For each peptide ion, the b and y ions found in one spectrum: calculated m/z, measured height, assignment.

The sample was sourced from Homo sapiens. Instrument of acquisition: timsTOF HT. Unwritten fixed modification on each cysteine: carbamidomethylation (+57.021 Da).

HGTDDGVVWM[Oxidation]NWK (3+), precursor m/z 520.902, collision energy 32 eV
- 296.135 Th / 13 b3
- 333.192 Th / 26 y2
- 390.679 Th / 15 y5 2+
- 411.162 Th / 31 b4
- 440.213 Th / 9 y6 2+
- 447.235 Th / 39 y3
- 526.189 Th / 12 b5
- 583.211 Th / 19 b6
- 594.270 Th / 41 y4
- 682.279 Th / 100 b7
- 780.350 Th / 7 y5
- 781.348 Th / 28 b8
- 879.418 Th / 15 y6
- 967.427 Th / 9 b9

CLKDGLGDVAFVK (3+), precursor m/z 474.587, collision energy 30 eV
- 274.122 Th / 65 b2
- 453.258 Th / 45 y9 2+
- 563.355 Th / 60 y5
- 574.819 Th / 74 y11 2+
- 631.361 Th / 61 y12 2+
- 678.382 Th / 77 y6
- 735.404 Th / 31 y7
- 859.398 Th / 100 b8

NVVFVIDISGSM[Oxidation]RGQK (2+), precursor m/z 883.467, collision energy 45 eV
- 214.119 Th / 100 b2
- 313.187 Th / 22 b3
- 460.255 Th / 73 b4
- 559.324 Th / 27 b5
- 979.499 Th / 29 y9
- 1094.526 Th / 37 y10